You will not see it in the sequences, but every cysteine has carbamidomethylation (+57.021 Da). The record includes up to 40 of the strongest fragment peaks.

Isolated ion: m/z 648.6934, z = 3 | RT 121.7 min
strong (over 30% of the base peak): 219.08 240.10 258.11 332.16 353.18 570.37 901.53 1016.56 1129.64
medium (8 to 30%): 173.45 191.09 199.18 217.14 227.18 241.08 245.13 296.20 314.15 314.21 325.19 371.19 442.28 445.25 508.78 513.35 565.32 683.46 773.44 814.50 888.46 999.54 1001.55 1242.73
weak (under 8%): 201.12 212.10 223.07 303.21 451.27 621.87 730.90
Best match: EQLLSMLLN(deam)SMLGPIRK, 99%
PTMs: deamidation on N9 | Calculated mass: 1943.0584 Da | Explained intensity: 89% | Cleavages seen: 12 of 16 | Order not shown by the fragments: E1-Q2, S5-M6, P14-I15, R16-K17
Fragment annotation:
| m/z | ion |
|---|---|
| 303.21 | y2 |
| 513.35 | y4 |
| 570.37 | y5 |
| 683.46 | y6 |
| 814.50 | y7 |
| 901.53 | y8 |
| 451.27 | y8++ |
| 1016.56 | y9 |
| 508.78 | y9++ |
| 1129.64 | y10 |
| 565.32 | y10++ |
| 1242.73 | y11 |
| 621.87 | y11++ |
| 730.90 | y13++ |
| 258.11 | b2 |
| 371.19 | b3 |
| 999.54 | y9-NH3 |
| 240.10 | b2-H2O |
| 241.08 | b2-NH3 |
| 353.18 | b3-H2O |
| 191.09 | int(SM-CO) |
| 199.18 | int(LL-CO) |
| 201.12 | int(LS) |
| 217.14 | int(ML-CO) |
| 219.08 | int(SM) |
| 227.18 | int(LL) |
| 245.13 | int(ML) |
| 296.20 | int(LLS-H2O) |
| 314.15 | int(LSM-H2O) |
| 314.21 | int(LLS) |
| 332.16 | int(LSM) |
| 445.25 | int(LLSM) |

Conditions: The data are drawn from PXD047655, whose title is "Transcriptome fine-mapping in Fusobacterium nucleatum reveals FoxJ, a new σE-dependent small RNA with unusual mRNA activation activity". In terms of species, the sample is from Fusobacterium nucleatum subsp. nucleatum ATCC 23726. Recorded for this sample: strain: ATCC 23726; material: cells; genome: NZ_CP028109.1. The proteins were cleaved with trypsin. Data were collected with HCD fragmentation on Orbitrap Fusion.